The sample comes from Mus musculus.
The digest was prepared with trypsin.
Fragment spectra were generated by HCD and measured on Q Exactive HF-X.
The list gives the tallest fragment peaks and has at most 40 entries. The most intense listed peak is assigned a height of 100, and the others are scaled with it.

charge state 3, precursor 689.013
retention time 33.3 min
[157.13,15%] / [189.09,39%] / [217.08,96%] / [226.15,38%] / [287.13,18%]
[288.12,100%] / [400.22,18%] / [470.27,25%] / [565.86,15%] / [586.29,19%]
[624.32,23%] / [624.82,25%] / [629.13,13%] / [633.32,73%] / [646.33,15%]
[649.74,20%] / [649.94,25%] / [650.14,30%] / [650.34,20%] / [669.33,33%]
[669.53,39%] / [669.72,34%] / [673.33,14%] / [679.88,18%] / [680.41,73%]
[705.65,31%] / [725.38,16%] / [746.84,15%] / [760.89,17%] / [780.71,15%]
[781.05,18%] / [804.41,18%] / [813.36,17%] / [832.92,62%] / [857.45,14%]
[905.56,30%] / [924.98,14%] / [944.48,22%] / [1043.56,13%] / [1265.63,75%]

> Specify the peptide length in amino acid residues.
A total of 21 residues.

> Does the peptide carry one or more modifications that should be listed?
Modifications to report: none.

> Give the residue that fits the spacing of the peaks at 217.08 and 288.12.
The peaks are 71.04 apart, matching alanine (A) with residue mass 71.04.

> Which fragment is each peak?
586.29 [y5], 857.45 [y8], 944.48 [y9], 1265.63 [y12], 633.32 [y12(2+)], 725.38 [y14(2+)], 760.89 [y15(2+)], 804.41 [y16(2+)], 832.92 [y17(2+)], 924.98 [y19(2+)], 217.08 [b2], 288.12 [b3], 624.32 [y12-H2O(2+)], 189.09 [a2], 287.13 [int. GSAA], 400.22 [int. AISQ], 624.82 [y12-H2O(2+)+i]

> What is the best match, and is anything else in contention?
1. SEALGSAALPSHSSAISQHSK (prob. 0.99)

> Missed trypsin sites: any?
None were missed.